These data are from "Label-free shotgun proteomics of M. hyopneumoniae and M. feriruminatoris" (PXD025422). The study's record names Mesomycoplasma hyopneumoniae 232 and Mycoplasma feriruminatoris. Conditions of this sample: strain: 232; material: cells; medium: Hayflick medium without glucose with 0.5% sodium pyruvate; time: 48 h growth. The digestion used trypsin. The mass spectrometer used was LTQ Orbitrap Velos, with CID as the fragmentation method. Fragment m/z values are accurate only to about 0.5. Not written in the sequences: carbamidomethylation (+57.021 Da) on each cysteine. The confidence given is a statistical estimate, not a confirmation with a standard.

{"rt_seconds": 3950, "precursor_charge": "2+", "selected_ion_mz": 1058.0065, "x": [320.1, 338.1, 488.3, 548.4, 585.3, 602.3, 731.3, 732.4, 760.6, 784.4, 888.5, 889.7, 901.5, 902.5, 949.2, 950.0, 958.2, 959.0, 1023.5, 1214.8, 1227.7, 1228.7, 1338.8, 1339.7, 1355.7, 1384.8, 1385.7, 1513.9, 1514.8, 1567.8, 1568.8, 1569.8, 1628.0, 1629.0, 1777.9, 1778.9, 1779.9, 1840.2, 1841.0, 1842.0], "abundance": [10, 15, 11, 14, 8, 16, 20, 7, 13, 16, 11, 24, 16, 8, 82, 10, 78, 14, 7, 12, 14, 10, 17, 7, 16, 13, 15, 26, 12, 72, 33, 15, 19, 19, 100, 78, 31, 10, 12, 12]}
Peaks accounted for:
y4+ 488.3
y5+ +N 602.3
y6+ +E 731.3
y8+ +GI 901.5
y10+ +YY 1227.7
y11+ +Q 1355.7
y13+ +PD 1567.8
y13++ 784.4
y15+ +PL 1777.9
y15++ 889.7
y16++ +H 958.2
b3+ +SLH 338.1
b5+ +PL 548.4
b7+ +PD 760.6
b8+ +Q 888.5
b10+ +YY 1214.8
b12+ +GI 1384.8
b13+ +E 1513.9
b14+ +N 1628.0
y5-NH3+ 585.3
y16-H2O++ 949.2
b3-H2O+ 320.1
a9+ 1023.5
y6+ isotope 732.4
y8+ isotope 902.5
y10+ isotope 1228.7
b13+ isotope 1514.8
y13+ isotope 1568.8
b14+ isotope 1629.0
y15+ isotope 1778.9
Best candidate: SLHPLPDQYYGIENPDEK, 99%
Modified residues: none
Calculated monoisotopic mass: 2113.9956 Da
Intensity explained: 85%
Cleavages seen: 9 of 17
Taxon: Mesomycoplasma hyopneumoniae
Precursor neutral mass: 2113.998 Da
Order taken from the database: S1-L2, P4-L5, P6-D7, G11-I12, P15-K18